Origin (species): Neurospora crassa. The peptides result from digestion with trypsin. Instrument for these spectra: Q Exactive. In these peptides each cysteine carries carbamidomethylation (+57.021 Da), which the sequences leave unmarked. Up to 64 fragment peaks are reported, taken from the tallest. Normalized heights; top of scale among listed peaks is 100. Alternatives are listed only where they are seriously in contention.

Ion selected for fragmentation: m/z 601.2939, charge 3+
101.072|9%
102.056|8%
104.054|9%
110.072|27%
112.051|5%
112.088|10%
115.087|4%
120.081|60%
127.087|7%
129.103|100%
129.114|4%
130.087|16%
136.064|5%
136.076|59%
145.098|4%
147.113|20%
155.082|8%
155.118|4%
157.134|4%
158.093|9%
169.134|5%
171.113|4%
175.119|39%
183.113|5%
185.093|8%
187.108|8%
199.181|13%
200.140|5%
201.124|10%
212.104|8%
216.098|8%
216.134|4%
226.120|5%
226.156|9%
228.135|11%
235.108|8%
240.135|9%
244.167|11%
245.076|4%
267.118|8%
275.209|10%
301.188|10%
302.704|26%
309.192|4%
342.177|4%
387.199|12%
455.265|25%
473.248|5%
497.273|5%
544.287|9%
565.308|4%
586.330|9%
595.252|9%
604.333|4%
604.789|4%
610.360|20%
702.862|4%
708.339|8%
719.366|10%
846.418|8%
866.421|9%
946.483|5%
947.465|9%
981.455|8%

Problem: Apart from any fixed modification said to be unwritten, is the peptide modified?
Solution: Yes: phosphorylation on S3.

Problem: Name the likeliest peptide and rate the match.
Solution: KIS(ph)ADLIDFDEAEKK
P(correct): 0.99
Lower-ranked matches: none

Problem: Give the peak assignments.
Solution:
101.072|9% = none
102.056|8% = Imm-E
104.054|9% = none
110.072|27% = none
112.051|5% = none
112.088|10% = none
115.087|4% = none
120.081|60% = Imm-F
127.087|7% = none
129.103|100% = y1-H2O
129.114|4% = none
130.087|16% = y1-NH3
136.064|5% = none
136.076|59% = none
145.098|4% = none
147.113|20% = y1
155.082|8% = none
155.118|4% = none
157.134|4% = none
158.093|9% = none
169.134|5% = none
171.113|4% = none
175.119|39% = none
183.113|5% = none
185.093|8% = none
187.108|8% = none
199.181|13% = none
200.140|5% = none
201.124|10% = none
212.104|8% = none
216.098|8% = none
216.134|4% = none
226.120|5% = none
226.156|9% = none
228.135|11% = none
235.108|8% = none
240.135|9% = none
244.167|11% = none
245.076|4% = none
267.118|8% = none
275.209|10% = y2
301.188|10% = none
302.704|26% = none
309.192|4% = none
342.177|4% = none
387.199|12% = none
455.265|25% = none
473.248|5% = none
497.273|5% = b5-H3PO4
544.287|9% = none
565.308|4% = none
586.330|9% = y5-H2O
595.252|9% = b5
604.333|4% = y5
604.789|4% = none
610.360|20% = b6-H3PO4
702.862|4% = none
708.339|8% = b6
719.366|10% = y6
846.418|8% = none
866.421|9% = y7
946.483|5% = none
947.465|9% = none
981.455|8% = y8

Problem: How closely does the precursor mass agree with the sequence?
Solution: The theoretical value, m/z 601.2922, yields a relative error of +2.9 ppm.